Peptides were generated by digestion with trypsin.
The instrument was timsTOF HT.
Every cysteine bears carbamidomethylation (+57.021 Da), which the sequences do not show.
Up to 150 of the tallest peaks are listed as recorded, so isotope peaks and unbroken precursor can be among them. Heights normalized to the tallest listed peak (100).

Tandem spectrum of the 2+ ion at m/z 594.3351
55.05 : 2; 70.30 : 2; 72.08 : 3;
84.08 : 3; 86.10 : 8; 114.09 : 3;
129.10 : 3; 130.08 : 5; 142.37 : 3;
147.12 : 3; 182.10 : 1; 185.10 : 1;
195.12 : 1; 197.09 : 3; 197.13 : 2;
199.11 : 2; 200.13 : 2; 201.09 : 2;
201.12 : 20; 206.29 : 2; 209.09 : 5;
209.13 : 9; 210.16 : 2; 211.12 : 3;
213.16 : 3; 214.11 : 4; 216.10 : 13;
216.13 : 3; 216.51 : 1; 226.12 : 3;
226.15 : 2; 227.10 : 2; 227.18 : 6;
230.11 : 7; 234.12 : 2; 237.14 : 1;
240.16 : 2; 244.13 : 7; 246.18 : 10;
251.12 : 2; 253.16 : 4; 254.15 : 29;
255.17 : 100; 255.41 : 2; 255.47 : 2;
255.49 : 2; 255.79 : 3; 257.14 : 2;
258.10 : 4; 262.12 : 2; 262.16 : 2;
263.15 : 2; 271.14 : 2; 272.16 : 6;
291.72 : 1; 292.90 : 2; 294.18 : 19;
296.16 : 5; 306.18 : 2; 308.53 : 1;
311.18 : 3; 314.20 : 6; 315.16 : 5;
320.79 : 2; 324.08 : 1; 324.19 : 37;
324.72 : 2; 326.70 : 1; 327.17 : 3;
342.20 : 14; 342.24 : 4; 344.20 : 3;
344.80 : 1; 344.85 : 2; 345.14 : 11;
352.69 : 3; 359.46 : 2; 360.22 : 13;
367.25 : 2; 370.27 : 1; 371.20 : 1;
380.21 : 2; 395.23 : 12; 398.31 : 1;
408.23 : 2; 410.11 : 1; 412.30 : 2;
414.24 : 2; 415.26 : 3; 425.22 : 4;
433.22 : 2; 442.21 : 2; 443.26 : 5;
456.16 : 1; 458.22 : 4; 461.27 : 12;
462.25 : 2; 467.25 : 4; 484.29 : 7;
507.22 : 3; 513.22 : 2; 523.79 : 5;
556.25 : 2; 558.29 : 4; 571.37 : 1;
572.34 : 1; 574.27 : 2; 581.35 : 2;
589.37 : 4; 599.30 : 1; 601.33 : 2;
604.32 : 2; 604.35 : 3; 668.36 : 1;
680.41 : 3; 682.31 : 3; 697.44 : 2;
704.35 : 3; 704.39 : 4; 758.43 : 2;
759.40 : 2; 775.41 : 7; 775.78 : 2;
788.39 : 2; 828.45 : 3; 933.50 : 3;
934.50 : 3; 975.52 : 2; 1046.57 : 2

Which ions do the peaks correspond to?
86.10 immonium L/I; 114.09 a1; 129.10 y1-H2O; 201.12 internal LS; 216.10 internal TN; 227.18 a2; 230.11 internal SAA; 246.18 y2; 254.15 internal LSA-H2O; 255.17 b2; 272.16 internal LSA; 314.20 a3; 324.19 b3-H2O; 342.20 b3; 345.14 internal SAAD; 352.69 y6++; 360.22 y3; 395.23 b4-H2O; 443.26 y4-H2O; 461.27 y4; 467.25 y9++; 523.79 y10++; 572.34 y5-NH3; 589.37 y5; 599.30 b6; 704.39 y6; 775.41 y7; 828.45 b8; 933.50 y9; 934.50 y9 M+1; 1046.57 y10

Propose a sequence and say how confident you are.
(ac)-VLSAADKTNVK [99%]

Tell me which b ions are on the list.
b2, b3, b6 and b8.